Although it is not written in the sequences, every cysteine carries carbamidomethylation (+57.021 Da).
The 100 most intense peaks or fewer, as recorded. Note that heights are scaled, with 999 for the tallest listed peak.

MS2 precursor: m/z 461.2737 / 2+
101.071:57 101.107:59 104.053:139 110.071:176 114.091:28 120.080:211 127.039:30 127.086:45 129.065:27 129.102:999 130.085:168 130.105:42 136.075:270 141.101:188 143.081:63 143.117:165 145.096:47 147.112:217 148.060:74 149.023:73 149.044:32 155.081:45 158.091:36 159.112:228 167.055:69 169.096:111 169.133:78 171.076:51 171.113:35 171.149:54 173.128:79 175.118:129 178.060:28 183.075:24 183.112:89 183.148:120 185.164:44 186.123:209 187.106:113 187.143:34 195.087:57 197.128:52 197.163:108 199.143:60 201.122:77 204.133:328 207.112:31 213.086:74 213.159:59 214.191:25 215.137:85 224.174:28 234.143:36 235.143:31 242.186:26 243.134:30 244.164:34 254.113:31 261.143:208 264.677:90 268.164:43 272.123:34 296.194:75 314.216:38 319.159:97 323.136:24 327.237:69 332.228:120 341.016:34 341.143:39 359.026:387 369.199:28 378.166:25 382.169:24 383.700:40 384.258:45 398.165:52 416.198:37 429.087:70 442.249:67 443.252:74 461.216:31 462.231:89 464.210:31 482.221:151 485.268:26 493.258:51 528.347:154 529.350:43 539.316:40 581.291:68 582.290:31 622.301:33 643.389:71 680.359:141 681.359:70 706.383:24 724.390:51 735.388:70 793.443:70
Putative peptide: KIVVYDGK
Match probability: 99%
Close rivals: n/a
Modified residues: none
Elemental formula: C43H72N10O12
Theoretical neutral mass: 920.5331 Da
Mass error: -0.3 ppm
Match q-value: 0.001
Source protein: Aip1 protein (DASC09_056300, A0AAV5QUB3)
Location: 213-220
Precursor neutral mass: 920.533 Da
Residues whose order the peaks leave open: none
Marked peaks: 101.107 [a1], 129.102 [y1-H2O], 130.085 [y1-NH3], 130.105 [y1-H2O 13C], 136.075 [Imm-Y], 147.112 [y1], 186.123 [y2-H2O], 187.106 [y2-NH3], 204.133 [y2], 214.191 [a2], 224.174 [b2-H2O], 242.186 [b2], 319.159 [y3], 378.166 [internal VYD], 464.210 [y4-H2O], 482.221 [y4], 581.291 [y5], 582.290 [y5 13C], 680.359 [y6], 681.359 [y6 13C], 793.443 [y7]

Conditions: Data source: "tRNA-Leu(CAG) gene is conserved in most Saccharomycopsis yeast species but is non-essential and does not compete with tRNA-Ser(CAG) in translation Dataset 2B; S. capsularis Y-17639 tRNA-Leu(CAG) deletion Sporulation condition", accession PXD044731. The analysed material came from Saccharomycopsis capsularis. The study asks whether the conserved tRNA-Leu(CAG) gene in Saccharomycopsis yeasts, which translate CUG as serine, contributes to translation, particularly during sporulation. This dataset covers a tRNA-Leu(CAG) deletion strain of S. capsularis grown under sporulation conditions, analysed by shotgun proteomics to check how CUG codons are translated. Recorded for this sample: strain: NRRL Y-17639; genotype: tRNA-Leu(CAG) deletion; material: cells; treatment: sporulation condition; medium: YM agar; time: 24 days at 25 °C. Protease used: trypsin. Recorded with HCD fragmentation (instrument: Q Exactive).